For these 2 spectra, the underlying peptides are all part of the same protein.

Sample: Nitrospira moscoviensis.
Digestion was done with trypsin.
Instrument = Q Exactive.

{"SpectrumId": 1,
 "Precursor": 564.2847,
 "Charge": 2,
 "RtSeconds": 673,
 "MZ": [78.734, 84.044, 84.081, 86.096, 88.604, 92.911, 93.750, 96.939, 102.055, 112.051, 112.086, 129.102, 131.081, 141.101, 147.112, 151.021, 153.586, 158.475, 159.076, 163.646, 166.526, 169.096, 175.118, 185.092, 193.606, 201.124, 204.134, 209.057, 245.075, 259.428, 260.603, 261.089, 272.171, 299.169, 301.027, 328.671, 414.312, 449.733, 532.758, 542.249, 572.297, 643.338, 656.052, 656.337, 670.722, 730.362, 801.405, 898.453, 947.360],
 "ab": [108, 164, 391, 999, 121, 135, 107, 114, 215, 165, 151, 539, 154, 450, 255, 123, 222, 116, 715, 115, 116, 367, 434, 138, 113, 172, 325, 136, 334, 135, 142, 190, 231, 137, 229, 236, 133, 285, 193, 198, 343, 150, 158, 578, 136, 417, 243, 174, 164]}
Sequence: SAAPASAPAEAGK
Confidence: 99%
Alternative assignments: none close
Interpreted peaks: 147.11 (y_1) | 204.13 (y_2) | 572.30 (y_6) | 643.34 (y_7) | 730.36 (y_8) | 801.41 (y_9) | 898.45 (y_10) | 449.73 (y_10(2+)) | 159.08 (b_2) | 129.10 (y_1-H2O) | 131.08 (a_2) | 84.04 (imm(E-H2O)) | 84.08 (imm(K-NH3)) | 102.06 (imm(E))

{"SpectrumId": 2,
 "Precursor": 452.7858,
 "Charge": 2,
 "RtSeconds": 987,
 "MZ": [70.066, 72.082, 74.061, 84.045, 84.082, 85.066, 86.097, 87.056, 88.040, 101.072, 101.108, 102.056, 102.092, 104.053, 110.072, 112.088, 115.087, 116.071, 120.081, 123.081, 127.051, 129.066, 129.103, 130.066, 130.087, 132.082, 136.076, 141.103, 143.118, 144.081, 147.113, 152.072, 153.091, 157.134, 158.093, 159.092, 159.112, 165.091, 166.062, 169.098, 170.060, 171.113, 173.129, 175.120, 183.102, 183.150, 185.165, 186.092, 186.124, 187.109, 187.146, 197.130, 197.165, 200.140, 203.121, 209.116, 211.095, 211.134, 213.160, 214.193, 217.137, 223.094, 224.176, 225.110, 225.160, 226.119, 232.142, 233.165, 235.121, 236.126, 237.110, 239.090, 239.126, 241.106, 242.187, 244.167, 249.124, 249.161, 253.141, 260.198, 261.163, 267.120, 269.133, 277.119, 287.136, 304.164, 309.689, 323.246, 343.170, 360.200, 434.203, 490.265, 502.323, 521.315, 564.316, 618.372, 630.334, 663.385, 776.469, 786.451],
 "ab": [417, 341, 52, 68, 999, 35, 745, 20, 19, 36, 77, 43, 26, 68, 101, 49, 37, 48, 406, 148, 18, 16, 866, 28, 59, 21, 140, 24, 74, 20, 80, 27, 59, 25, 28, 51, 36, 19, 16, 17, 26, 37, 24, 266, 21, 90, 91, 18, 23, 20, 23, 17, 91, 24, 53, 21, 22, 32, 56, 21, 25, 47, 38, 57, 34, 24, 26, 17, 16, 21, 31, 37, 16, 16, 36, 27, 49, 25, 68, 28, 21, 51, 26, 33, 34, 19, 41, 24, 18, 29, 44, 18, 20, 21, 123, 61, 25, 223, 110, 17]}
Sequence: KLVLFER
Confidence: 98%
Alternative assignments: none close
Interpreted peaks: 175.12 (y_1) | 304.16 (y_2) | 564.32 (y_4) | 663.39 (y_5) | 776.47 (y_6) | 242.19 (b_2) | 158.09 (y_1-NH3) | 287.14 (y_2-NH3) | 434.20 (y_3-NH3) | 224.18 (b_2-H2O) | 225.16 (b_2-NH3) | 323.25 (b_3-H2O) | 101.11 (a_1) | 214.19 (a_2) | 72.08 (imm(V)) | 84.05 (imm(E-H2O)) | 84.08 (imm(K-NH3)) | 86.10 (imm(L/I)) | 102.06 (imm(E)) | 112.09 (imm(R-NH3)) | 120.08 (imm(F))

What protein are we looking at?
Putative Cytochrome c (NITMOv2_0731, A0A0K2G980).

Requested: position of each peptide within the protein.
KLVLFER (136-142), SAAPASAPAEAGK (170-182).

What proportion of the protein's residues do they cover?
They cover 20 of 182 residues (11%).